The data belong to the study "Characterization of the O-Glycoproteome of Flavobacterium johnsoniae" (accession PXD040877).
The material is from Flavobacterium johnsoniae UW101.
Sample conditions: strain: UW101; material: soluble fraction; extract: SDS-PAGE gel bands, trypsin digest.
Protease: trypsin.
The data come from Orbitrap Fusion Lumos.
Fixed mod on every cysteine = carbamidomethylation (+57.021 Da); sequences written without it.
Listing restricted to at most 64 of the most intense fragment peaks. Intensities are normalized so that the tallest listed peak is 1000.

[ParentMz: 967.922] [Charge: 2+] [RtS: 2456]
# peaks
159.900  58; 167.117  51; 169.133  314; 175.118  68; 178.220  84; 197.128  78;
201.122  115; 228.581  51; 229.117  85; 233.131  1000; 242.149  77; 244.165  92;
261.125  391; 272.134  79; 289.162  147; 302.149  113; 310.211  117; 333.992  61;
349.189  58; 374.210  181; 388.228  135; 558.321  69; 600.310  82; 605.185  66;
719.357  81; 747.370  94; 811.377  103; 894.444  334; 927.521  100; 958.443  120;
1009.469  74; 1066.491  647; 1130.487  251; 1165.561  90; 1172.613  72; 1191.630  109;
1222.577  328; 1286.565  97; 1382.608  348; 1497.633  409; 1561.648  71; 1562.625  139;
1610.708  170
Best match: M(ox)IIDCGVGDFFM(ox)EVNR
Estimated confidence: 0.99
Alternatives: none close
Modified residues: oxidation on M1 and oxidation on M12
Share of listed intensity explained: 71%
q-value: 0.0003
Source protein: Candidate esterase Carbohydrate esterase family 1 (Fjoh_4810, A5FAG7)
Position in protein: 211-226
Order taken from the database: M1-I2, D4-C5, G6-V7, G8-D9, F11-E13
Matched peaks:
233.131	a2
1066.491	y9-CH4SO
1497.633	y13-CH4SO
261.125	b2
1382.608	y12-CH4SO
894.444	y7-CH4SO
1222.577	y11-CH4SO
1130.487	y9
374.210	b3
289.162	y2
388.228	y3
958.443	y7
310.211	b3-CH4SO
811.377	y6
1286.565	y11
1165.561	y10-CH4SO
600.310	y5-CH4SO
272.134	y2-NH3
197.128	b2-CH4SO
1009.469	y8-CH4SO
1561.648	y13
175.118	y1